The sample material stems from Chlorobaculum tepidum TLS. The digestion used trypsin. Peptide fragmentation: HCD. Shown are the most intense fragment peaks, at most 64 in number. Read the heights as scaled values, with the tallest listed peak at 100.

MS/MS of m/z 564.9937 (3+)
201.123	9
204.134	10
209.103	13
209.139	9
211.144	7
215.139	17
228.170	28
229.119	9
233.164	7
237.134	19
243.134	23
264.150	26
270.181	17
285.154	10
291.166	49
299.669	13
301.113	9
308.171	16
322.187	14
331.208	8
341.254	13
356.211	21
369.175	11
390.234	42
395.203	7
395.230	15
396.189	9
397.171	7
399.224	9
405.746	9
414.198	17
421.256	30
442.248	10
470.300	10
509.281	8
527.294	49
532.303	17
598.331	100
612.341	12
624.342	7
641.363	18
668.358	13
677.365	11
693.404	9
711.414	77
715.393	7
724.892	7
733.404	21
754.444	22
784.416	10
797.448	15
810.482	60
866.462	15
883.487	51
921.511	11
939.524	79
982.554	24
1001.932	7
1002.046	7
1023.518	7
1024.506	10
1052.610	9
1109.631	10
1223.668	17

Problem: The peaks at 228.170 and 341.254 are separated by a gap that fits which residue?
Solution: Between the peaks lies a gap of 113.084, matching leucine or isoleucine (L/I), for which the residue mass is 113.084.

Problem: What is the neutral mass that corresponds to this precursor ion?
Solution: 1691.959 Da, found by subtracting 1.00728 from the m/z and multiplying the difference by 3.

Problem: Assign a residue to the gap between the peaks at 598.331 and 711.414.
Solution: It works out to 113.083, which fits leucine or isoleucine (L/I) (residue mass 113.084).

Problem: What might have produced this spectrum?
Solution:
1. VKLENGLEVLAHVSGK 99%

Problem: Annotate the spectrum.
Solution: y6 at 598.331, y9 at 939.524, y7 at 711.414, y8 at 810.482, b8 at 883.487, y5 at 527.294, y3 at 291.166, y4 at 390.234, int. VLAH at 421.256, b2 at 228.170, y5^2 at 264.150, b9 at 982.554, int. LE at 243.134, b7 at 754.444, y7^2 at 356.211, y14^2 at 733.404, int. HV at 237.134, b6 at 641.363, y12 at 1223.668, int. LE-CO at 215.139, int. LENG at 414.198, int. AHV at 308.171, y15^2 at 797.448, b8-NH3 at 866.462, int. LAH at 322.187, b3 at 341.254, int. AH at 209.103, y6^2 at 299.669, y12^2 at 612.341, y9-H2O at 921.511, int. NGL at 285.154, b4 at 470.300, b8^2 at 442.248, y2 at 204.134, y11 at 1109.631, int. EV at 229.119, y7-H2O at 693.404, y10 at 1052.610, int. HV-CO at 209.139, int. ENG at 301.113, int. GLEV at 399.224, y8^2 at 405.746, int. EV-CO at 201.123, y5-H2O at 509.281, int. AHVS at 395.203, b2-NH3 at 211.144, y14-NH3^2 at 724.892

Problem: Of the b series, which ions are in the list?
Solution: b2, b3, b4, b6, b7, b8 and b9.

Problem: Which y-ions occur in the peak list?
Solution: y2, y3, y4, y5, y6, y7, y8, y9, y10, y11, y12, y14 and y15.

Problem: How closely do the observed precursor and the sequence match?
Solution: With a calculated m/z of 564.9929, the error comes to +1.3 ppm.

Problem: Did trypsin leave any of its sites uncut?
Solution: Cleavage was missed after K2, for a total of 1.